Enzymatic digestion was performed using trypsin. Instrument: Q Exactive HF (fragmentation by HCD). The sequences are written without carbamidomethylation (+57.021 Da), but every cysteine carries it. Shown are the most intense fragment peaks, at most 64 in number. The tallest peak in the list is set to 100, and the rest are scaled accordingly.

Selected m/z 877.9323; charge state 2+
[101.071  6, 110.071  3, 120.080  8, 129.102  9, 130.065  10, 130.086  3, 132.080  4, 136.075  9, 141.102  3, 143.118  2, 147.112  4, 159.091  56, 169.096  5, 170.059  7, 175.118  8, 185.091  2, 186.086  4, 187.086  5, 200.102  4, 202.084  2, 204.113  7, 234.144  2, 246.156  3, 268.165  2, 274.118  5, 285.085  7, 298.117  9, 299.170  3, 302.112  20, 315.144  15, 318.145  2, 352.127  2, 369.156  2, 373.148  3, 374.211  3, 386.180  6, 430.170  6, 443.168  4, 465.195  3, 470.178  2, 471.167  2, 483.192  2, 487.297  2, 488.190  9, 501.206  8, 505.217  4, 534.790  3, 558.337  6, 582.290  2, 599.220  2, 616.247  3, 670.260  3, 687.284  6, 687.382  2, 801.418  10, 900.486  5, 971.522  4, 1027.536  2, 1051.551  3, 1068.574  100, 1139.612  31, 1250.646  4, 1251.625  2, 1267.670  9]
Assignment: WDWQAPAVNEALQAR
Reliability: 99%
Elemental formula: C79H115N23O23
Calculated monoisotopic mass: 1753.8536 Da
Precursor mass error: -2.0 ppm
Intensity explained: 73%
Neutral mass: 1753.850 Da
Labelled peaks: immonium Q at 101.071, int(AP-CO) at 141.102, immonium W at 159.091, int(AP) at 169.096, y1 at 175.118, int(QA) at 200.102, y2 at 246.156, int(PAV) at 268.165, a2 at 274.118, b2 at 302.112, int(WQ) at 315.144, y3 at 374.211, int(WQA) at 386.180, int(DWQ) at 430.170, b3-H2O at 470.178, y4 at 487.297, b3 at 488.190, int(DWQA) at 501.206, y10^2 at 534.790, y5 at 558.337, b4-NH3 at 599.220, b4 at 616.247, b5-NH3 at 670.260, b5 at 687.284, y6 at 687.382, y7 at 801.418, y8 at 900.486, y9 at 971.522, y10-NH3 at 1051.551, y10 at 1068.574, y11 at 1139.612, y12-NH3 at 1250.646, y12 at 1267.670